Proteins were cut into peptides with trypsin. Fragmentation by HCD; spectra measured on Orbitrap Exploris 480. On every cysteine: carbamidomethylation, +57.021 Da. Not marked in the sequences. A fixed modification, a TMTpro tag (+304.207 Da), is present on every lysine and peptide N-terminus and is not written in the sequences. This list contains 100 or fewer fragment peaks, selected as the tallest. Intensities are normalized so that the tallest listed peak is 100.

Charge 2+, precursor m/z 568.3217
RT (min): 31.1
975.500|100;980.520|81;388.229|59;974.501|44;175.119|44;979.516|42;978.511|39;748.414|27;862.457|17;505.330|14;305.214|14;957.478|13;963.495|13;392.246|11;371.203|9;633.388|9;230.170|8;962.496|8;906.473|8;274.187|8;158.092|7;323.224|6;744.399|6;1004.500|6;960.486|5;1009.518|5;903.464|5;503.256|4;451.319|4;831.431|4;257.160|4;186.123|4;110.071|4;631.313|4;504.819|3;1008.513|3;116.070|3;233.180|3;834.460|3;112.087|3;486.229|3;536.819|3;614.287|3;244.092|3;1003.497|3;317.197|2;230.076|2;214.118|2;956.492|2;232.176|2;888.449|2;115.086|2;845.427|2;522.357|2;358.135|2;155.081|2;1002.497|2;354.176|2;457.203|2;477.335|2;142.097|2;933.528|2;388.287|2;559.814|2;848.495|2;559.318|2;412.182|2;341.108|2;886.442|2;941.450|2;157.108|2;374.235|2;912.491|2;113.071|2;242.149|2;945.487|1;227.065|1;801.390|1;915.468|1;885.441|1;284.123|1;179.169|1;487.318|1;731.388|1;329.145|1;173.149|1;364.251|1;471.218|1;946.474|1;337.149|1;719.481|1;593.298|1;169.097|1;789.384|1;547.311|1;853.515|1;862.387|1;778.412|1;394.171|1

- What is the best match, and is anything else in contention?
  SIQN(deam)NVR 0.99

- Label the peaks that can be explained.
  112.087 R-NH3 immonium
157.108 y1-H2O
158.092 y1-NH3
175.119 y1
257.160 y2-NH3
274.187 y2
305.214 intact tag
329.145 internal-N(deam)NV
358.135 internal-QN(deam)N
364.251 a1
371.203 y3-NH3
388.229 y3
392.246 b1
457.203 internal-QN(deam)NV
471.218 internal-IQN(deam)N
477.335 a2
486.229 y4-NH3
487.318 b2-H2O
503.256 y4
505.330 b2
559.318 precursor-H2O^2
559.814 precursor-NH3^2
614.287 y5-NH3
631.313 y5
633.388 b3
731.388 b4-NH3
744.399 y6
748.414 b4
834.460 a5
845.427 b5-NH3
862.457 b5

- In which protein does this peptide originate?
  Inter-alpha-trypsin inhibitor heavy chain H4 (ITIH4, Q14624), residues 397 to 403.

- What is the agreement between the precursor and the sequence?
  Calculated m/z: 568.3232; error: -2.6 ppm.

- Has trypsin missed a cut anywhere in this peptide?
  There are none.

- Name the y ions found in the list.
  y1, y2, y3, y4, y5 and y6.